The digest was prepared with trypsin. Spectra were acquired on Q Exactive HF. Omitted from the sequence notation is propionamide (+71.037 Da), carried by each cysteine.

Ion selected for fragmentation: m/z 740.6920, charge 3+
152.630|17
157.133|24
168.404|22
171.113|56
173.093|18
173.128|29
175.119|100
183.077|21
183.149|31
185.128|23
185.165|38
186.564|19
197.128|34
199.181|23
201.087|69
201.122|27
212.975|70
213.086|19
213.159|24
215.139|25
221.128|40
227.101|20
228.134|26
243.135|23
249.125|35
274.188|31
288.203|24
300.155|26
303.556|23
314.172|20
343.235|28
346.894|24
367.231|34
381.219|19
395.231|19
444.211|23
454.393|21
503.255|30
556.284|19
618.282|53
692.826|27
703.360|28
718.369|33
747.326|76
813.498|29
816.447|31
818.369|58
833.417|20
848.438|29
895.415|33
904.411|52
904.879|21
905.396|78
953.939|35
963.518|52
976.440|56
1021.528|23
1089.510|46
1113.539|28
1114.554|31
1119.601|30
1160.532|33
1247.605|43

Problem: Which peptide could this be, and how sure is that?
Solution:
1. EALVEFFHSALASAEDEQAR (prob. 0.99)

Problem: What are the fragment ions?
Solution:
157.133	int(AL-CO)
173.093	a2
175.119	y1
183.077	b2-H2O
185.128	int(AL)
185.165	int(LV-CO)
201.087	b2
213.159	int(LV)
314.172	b3
395.231	b4-H2O
503.255	y4
618.282	y5
692.826	y13++
747.326	y6
818.369	y7
895.415	y16-H2O++
904.411	y16++
905.396	y8
953.939	y17++
976.440	y9
1089.510	y10
1113.539	b10-H2O
1160.532	y11
1247.605	y12

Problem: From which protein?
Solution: Golgin A2 (GOLGA2, A0A3Q1LTM9), residues 765 to 784.

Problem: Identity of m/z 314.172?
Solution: What appears at m/z 314.172 is b3, namely the first 3 residues (EAL), charge 1+.